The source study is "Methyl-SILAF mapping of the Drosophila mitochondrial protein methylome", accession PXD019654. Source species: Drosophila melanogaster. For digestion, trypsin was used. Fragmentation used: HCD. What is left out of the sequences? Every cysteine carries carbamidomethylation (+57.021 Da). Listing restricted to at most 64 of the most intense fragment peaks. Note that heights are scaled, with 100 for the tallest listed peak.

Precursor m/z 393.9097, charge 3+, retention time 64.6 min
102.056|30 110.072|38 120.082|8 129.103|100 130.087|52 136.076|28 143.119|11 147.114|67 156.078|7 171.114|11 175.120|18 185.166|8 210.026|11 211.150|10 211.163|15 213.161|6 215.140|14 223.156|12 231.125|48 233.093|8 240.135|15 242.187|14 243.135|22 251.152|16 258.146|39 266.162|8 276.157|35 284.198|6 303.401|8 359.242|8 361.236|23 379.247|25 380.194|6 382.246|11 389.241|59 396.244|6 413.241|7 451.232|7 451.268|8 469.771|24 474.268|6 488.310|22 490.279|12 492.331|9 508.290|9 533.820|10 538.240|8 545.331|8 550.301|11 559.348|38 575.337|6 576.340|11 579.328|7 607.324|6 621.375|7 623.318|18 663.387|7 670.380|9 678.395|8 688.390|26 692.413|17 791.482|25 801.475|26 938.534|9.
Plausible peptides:
- LKHIEAVLEK	0.99
Mass error: +4.2 ppm
Explained intensity: 73%
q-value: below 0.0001
Species: Drosophila melanogaster
Peak identities: 129.103 [y1-H2O]; 147.114 [y1]; 389.241 [y3]; 130.087 [y1-NH3]; 258.146 [y2-H2O]; 559.348 [y5]; 110.072 [Imm-H]; 276.157 [y2]; 102.056 [Imm-E]; 801.475 [y7]; 688.390 [y6]; 379.247 [b3]; 791.482 [b7]; 469.771 [y8^2+]; 361.236 [b3-H2O]; 488.310 [y4]; 243.135 [int. IE]; 692.413 [b6]; 251.152 [int. HI]; 215.140 [int. IE-CO]; 242.187 [b2]; 223.156 [int. HI-CO]; 171.114 [int. AV]; 143.119 [int. AV-CO]; 533.820 [y9^2+]; 670.380 [y6-H2O]; 938.534 [y8]; 508.290 [int. KHIE]; 492.331 [b4]; 266.162 [int. KH]; 185.166 [int. VL-CO]; 451.232 [int. HIEA]; 413.241 [int. IEAV]; 621.375 [b5]; 396.244 [b7^2+]; 213.161 [int. VL]; 284.198 [int. AVL]; 380.194 [int. HIE]